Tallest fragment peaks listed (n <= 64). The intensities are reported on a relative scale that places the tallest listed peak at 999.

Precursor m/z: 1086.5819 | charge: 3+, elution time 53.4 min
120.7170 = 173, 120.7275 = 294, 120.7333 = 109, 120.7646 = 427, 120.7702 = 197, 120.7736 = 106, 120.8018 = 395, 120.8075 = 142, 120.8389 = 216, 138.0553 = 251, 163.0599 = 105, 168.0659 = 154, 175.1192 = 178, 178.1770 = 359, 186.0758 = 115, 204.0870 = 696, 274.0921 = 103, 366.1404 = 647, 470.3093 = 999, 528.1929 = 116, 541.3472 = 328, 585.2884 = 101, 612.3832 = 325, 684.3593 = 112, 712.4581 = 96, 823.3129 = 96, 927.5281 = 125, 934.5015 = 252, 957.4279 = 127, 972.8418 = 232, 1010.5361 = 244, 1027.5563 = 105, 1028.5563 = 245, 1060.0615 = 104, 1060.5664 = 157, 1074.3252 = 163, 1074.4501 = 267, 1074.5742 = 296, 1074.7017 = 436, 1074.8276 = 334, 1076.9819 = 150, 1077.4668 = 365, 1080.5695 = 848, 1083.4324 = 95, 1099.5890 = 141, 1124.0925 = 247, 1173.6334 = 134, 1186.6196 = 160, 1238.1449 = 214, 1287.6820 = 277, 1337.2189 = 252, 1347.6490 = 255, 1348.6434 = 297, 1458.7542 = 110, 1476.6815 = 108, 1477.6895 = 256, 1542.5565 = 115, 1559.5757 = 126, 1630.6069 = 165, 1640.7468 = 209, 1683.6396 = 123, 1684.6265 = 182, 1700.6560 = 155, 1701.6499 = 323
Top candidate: EVIN(deam)QVVEVGAPVTHKGDESGLAPTTEVKPR
Conf.: possible, 60%
Other contenders: EVINQ(deam)VVEVGAPVTHKGDESGLAPTTEVKPR, unlikely, 30%
The doubt is over which residue is modified.
Annotation for the leading candidate: {"y1": 175.1192, "b5": 585.2884, "b6": 684.3593, "y8": 927.5281, "y28^3": 972.8418, "y29^3": 1010.5361, "y20^2": 1060.0615, "y20^2 M+1": 1060.5664, "parent-18^3": 1080.5695, "y22^2": 1124.0925, "y23^2": 1173.6334, "y24^2": 1238.1449, "y25^2": 1287.6820, "y26^2": 1337.2189, "y28^2": 1458.7542}

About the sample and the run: Digestion protease: trypsin. Spectra from Orbitrap Fusion Lumos, fragmentation method HCD.